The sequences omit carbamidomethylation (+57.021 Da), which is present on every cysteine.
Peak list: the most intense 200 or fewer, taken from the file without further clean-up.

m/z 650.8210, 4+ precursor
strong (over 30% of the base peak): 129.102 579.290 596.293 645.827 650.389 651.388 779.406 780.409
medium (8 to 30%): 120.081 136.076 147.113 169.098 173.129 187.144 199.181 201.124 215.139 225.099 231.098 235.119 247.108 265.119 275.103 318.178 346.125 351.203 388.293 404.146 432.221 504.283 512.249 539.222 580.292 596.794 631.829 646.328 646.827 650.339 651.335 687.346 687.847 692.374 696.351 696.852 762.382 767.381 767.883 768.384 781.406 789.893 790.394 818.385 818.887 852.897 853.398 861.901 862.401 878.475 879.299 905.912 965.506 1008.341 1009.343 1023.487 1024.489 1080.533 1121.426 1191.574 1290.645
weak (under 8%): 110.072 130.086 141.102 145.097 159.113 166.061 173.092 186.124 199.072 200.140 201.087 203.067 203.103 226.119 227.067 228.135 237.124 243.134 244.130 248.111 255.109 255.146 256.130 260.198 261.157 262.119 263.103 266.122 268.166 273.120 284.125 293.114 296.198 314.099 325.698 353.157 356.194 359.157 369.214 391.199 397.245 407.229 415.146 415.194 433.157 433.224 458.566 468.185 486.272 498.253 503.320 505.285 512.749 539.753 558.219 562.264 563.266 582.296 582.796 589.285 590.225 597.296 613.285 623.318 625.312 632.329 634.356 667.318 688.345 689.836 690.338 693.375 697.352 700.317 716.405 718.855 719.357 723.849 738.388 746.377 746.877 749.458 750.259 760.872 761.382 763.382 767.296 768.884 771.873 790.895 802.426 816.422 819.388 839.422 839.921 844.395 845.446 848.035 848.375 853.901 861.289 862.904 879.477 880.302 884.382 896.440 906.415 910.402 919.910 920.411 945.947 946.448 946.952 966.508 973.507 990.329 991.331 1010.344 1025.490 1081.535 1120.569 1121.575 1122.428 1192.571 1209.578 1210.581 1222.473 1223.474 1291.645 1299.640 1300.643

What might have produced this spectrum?
#1 SHQN(deam)AKQDLPAVTEDSVSLFNGNK | very high

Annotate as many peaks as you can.
y1 +K = 147.113; y2 +N = 261.157; y3 +G = 318.178; y4 +N = 432.221; y5 +F = 579.290; y6 +L = 692.374; y7 +S = 779.406; y8 +V = 878.475; y9 +S = 965.506; y10 +D = 1080.533; y11 +E = 1209.578; b2 +SH = 225.099; b3 +Q = 353.157; b4 +N(deam) = 468.185; b5 +A = 539.222; b6 +K = 667.318; b8 +QD = 910.402; b9 +L = 1023.487; b9^2 = 512.249; b11 +PA = 1191.574; b11^2 = 596.293; b12 +V = 1290.645; b12^2 = 645.827; b13^2 +T = 696.351; b14^2 +E = 760.872; b15^2 +D = 818.385; b16^2 +S = 861.901; y1-18 = 129.102; y1-17 = 130.086; y2-17 = 244.130; y4-17 = 415.194; y5-17 = 562.264; y7-17 = 762.382; b13-18^2 = 687.346; b16-18^2 = 852.897; b18-18^2 = 945.947; precursor^2 = 1300.643; PA-28 internal = 141.102; PA internal = 169.098; VT-28 internal = 173.129; AK internal = 200.140; VT internal = 201.124; DS internal = 203.067; TE-28 internal = 203.103; TE internal = 231.098; FN internal = 262.119; HQ internal = 266.122; PAV internal = 268.166; TED internal = 346.125; PAVT internal = 369.214; TEDS internal = 433.157; PAVTE internal = 498.253; PAVTED internal = 613.285; H immonium = 110.072; F immonium = 120.081; y4 isotope = 433.224; b9^2 isotope = 512.749; y5-17 isotope = 563.266; y5 isotope = 580.292; b11^2 isotope = 596.794; b11^2 2nd isotope = 597.296; b12^2 isotope = 646.328; b12^2 2nd isotope = 646.827; b13-18^2 isotope = 687.847; b13-18^2 2nd isotope = 688.345; y6 isotope = 693.375; b13^2 isotope = 696.852; b13^2 2nd isotope = 697.352; b14^2 isotope = 761.382; y7-17 isotope = 763.382; y7 isotope = 780.409; y7 2nd isotope = 781.406; b15^2 isotope = 818.887; b15^2 2nd isotope = 819.388; b16-18^2 isotope = 853.398; b16-18^2 2nd isotope = 853.901; b16^2 isotope = 862.401; b16^2 2nd isotope = 862.904; y8 isotope = 879.477; b18-18^2 isotope = 946.448; b18-18^2 2nd isotope = 946.952; y9 isotope = 966.508; b9 isotope = 1024.489; b9 2nd isotope = 1025.490; y10 isotope = 1081.535; b11 isotope = 1192.571; y11 isotope = 1210.581; b12 isotope = 1291.645

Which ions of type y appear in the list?
y1, y2, y3, y4, y5, y6, y7, y8, y9, y10 and y11.

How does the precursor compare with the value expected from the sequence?
That is an error of +1.3 ppm, since the calculated m/z is 650.8201.